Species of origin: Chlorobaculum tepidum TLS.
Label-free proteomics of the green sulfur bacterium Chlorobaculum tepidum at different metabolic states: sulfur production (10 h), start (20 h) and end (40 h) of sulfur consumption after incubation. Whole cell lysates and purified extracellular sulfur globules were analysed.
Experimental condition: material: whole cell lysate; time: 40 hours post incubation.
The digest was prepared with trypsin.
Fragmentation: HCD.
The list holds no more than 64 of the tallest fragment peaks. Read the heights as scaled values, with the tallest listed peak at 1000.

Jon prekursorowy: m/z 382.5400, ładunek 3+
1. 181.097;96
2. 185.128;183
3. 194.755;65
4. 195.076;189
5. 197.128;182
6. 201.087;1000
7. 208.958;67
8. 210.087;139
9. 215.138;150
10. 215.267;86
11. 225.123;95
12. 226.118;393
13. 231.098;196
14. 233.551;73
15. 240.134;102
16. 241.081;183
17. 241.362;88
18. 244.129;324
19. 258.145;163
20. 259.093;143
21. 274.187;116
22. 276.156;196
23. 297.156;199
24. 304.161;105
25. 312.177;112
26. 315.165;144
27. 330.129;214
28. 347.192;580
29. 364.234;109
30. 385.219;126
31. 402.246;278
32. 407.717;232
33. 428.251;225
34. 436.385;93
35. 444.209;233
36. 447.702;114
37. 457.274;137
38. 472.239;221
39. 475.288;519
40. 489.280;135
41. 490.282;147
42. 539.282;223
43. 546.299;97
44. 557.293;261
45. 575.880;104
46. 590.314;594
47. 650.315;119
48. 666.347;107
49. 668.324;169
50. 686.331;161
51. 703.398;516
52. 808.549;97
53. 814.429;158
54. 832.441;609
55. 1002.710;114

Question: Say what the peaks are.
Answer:
- 185.128: b2
- 258.145: y2-H2O
- 276.156: y2
- 315.165: internal DKA
- 330.129: internal AEE
- 347.192: y3
- 407.717: y7-H2O^2+
- 428.251: internal IDKA
- 444.209: internal DKAE
- 457.274: y4-H2O
- 472.239: y8-H2O^2+
- 475.288: y4
- 590.314: y5
- 703.398: y6
- 814.429: y7-H2O
- 832.441: y7

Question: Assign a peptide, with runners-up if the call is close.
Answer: LAEEIDKAEK (secure, 99%)